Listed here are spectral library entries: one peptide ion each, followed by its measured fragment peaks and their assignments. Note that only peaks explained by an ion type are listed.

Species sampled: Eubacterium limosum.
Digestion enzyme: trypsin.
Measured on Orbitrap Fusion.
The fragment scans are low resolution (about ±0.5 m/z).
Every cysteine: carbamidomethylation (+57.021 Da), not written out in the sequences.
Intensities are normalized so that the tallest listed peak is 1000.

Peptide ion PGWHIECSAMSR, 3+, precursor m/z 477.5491
(262.15 : 213) "y2+"
(296.08 : 234) "b5++"
(341.18 : 157) "b3+"
(356.23 : 130) "y6++"
(360.53 : 881) "b6++"
(393.17 : 794) "y3+"
(420.85 : 228) "y7++"
(440.97 : 823) "b7++"
(464.09 : 599) "y4+"
(471.79 : 1000) "p-H2O+++"
(519.73 : 354) "b9++"
(551.19 : 563) "y5+"
(552.35 : 121) "y5+ isotope"
(591.20 : 183) "b5+"
(638.84 : 318) "y10++"
(667.41 : 750) "y11++"
(711.28 : 707) "y6+"
(712.30 : 304) "y6+ isotope"
(720.44 : 148) "b6+"
(840.32 : 199) "y7+"
(841.32 : 125) "y7+ isotope"
Estimated confidence: confident